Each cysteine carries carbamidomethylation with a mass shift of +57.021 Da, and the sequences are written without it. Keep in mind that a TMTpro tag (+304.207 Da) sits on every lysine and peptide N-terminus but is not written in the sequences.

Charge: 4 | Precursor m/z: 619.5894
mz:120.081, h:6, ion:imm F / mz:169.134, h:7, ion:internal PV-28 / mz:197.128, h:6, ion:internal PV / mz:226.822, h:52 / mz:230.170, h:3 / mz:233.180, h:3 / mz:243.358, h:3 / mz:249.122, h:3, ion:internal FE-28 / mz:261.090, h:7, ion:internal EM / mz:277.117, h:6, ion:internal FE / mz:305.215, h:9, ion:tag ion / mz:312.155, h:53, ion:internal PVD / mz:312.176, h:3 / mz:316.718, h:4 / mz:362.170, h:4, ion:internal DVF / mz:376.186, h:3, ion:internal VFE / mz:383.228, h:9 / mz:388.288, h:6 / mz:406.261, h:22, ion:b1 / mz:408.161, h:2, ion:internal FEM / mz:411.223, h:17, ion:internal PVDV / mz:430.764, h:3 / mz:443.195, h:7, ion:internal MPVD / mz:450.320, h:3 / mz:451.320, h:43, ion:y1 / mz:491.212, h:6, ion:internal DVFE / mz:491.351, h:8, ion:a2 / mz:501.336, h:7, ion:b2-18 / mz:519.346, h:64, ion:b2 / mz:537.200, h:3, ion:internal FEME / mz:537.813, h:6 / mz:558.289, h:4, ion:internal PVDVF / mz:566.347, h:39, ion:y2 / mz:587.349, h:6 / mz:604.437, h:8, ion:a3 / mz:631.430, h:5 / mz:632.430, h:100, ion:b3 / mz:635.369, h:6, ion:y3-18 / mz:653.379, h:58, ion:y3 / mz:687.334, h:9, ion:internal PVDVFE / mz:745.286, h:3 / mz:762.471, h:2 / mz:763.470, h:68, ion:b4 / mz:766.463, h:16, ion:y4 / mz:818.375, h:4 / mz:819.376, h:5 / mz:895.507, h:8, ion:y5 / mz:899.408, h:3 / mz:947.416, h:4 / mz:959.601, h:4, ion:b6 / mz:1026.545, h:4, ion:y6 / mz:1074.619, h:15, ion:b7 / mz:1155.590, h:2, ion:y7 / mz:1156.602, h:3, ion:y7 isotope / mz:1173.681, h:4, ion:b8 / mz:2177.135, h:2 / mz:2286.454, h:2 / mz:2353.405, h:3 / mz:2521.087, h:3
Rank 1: TIIMPVDVFEMELSDK
P(correct): 99%
Modifications: only the fixed ones
Elemental formula: C99[13C]14H185N19[15N]4O33S2
Calculated monoisotopic mass: 2474.3298 Da
Precursor error: -0.5 ppm
Explained intensity: 82%
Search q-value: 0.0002
Observed mass: 2474.328 Da
Order not fixed by the main ion series: P5-V6

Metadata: The protease used was trypsin. Mass spectrometer used: Orbitrap Fusion Lumos.